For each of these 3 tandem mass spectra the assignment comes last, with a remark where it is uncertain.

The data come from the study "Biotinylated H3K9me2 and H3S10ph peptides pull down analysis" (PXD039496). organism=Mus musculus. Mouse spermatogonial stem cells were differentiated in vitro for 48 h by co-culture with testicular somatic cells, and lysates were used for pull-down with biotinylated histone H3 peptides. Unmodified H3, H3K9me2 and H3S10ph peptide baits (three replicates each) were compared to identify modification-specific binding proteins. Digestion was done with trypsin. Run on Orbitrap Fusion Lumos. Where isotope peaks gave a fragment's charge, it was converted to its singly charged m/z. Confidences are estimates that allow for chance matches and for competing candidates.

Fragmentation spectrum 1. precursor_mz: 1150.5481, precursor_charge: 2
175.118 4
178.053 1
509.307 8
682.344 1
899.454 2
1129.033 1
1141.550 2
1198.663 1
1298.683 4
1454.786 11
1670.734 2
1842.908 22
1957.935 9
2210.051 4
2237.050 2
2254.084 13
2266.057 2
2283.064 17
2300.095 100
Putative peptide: NIDDGTS(fo)DRPYSHALVAGIDR
ID confidence: 20%
Runners-up: NIDDGT(fo)SDRPYSHALVAGIDR (prob. 15%)
Positional isomers that this scan does not fully resolve.
Fragment annotation (best match): 175.12 [y1], 1141.55 [prec-H2O²⁺], 1298.68 [y12], 1454.79 [y13], 1670.73 [b15], 1842.91 [y17], 1957.94 [y18], 2300.10 [prec]

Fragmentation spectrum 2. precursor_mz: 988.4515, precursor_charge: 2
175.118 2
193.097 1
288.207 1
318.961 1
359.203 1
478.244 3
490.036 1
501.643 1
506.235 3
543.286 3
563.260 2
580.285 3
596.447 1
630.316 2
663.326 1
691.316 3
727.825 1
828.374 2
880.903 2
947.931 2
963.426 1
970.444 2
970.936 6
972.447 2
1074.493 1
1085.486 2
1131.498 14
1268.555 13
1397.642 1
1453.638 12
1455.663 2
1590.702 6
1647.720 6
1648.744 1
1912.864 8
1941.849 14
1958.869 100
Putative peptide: QSLGHGQHGS(fo)GSGQSPSPSR
ID confidence: 40%
Runners-up: QSLGHGQHGSGS(fo)GQSPSPSR (prob. 40%)
Positional isomers that this scan does not fully resolve.
Protein match: Hornerin (HRNR, Q86YZ3); Organism: Homo sapiens
Fragment annotation (best match): 175.12 [y1], 359.20 [y3], 506.24 [b5-NH3], 543.29 [y5], 563.26 [b6-NH3], 580.29 [b6], 630.32 [y6], 691.32 [b7-NH3], 828.37 [b8-NH3], 880.90 [y18²⁺], 1131.50 [y12], 1268.56 [y13], 1453.64 [y15], 1590.70 [y16], 1647.72 [y17]

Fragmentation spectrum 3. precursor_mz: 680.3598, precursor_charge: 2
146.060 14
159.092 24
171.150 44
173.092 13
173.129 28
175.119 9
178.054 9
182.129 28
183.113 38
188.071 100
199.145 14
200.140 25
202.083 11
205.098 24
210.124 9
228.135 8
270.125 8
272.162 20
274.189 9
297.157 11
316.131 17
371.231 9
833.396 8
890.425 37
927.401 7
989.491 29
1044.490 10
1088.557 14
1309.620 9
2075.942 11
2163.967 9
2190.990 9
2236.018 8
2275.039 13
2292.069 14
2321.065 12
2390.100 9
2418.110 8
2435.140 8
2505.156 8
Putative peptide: TAVVVGT(fo)VTDDVR
ID confidence: 45%
Runners-up: TAVVVGTVT(fo)DDVR (prob. 40%)
Positional isomers that this scan does not fully resolve.
Protein match: Large ribosomal subunit protein eL18 (Rpl18, P35980); Location: 79-91; Organism: Mus musculus
Fragment annotation (best match): 173.09 [b2], 175.12 [y1], 272.16 [b3], 274.19 [y2], 371.23 [b4], 833.40 [y7], 890.43 [y8], 989.49 [y9], 1088.56 [y10]